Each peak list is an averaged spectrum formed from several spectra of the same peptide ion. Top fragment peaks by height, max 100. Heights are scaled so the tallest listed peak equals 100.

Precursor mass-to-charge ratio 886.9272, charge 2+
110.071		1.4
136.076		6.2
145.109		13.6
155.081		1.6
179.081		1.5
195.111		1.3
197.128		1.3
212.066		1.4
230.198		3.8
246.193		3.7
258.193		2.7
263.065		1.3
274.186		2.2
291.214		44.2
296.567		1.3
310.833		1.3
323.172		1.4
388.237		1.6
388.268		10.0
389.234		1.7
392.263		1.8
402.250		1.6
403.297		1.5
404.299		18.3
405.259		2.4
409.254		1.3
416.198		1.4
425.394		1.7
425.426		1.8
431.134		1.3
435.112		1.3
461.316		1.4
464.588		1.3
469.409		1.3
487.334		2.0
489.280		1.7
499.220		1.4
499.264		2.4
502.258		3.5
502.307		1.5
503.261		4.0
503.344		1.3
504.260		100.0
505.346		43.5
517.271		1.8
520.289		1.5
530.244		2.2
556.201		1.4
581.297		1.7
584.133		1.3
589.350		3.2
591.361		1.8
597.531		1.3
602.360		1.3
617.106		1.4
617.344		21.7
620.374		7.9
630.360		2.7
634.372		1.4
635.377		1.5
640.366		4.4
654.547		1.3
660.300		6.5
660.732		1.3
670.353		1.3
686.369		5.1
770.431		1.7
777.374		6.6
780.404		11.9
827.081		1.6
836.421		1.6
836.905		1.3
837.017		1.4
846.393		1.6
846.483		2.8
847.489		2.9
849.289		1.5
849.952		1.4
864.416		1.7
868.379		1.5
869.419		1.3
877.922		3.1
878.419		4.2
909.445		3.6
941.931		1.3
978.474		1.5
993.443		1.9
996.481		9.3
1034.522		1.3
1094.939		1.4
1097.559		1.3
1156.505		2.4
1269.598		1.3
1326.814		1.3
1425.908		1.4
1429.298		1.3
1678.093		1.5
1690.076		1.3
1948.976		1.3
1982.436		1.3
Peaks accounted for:
- 504.260: b3
- 291.214: y1
- 505.346: y3
- 617.344: b4
- 404.299: y2
- 145.109: tag ion
- 780.404: y5
- 996.481: y7
- 620.374: y4
- 777.374: b5
- 878.419: parent-NH3^2
- 230.198: a1
- 909.445: y6
- 589.350: a4
- 877.922: parent-H2O^2
- 258.193: b1
- 1156.505: y8
- 274.186: y1-NH3
- 487.334: y3-H2O
- 993.443: b7
- 389.234: b2
- 846.393: b6-H2O
- 978.474: y7-H2O
- 602.360: y4-H2O
- 1269.598: y9
Top candidate: (itraq4)-IMDLC(cam)SEC(cam)DTLK(itraq4)
How sure: confident
Mods: an iTRAQ 4-plex tag on the N-terminus, carbamidomethylation on C5, carbamidomethylation on C8 and an iTRAQ 4-plex tag on K12; Elemental formula: C67[13C]6H125N17[15N]2O25S3; Calculated mass: 1771.8398 Da; Backbone bonds with an ion: 11 of 11

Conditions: The sample is from Plasmodium falciparum. Method used for fragmentation: HCD.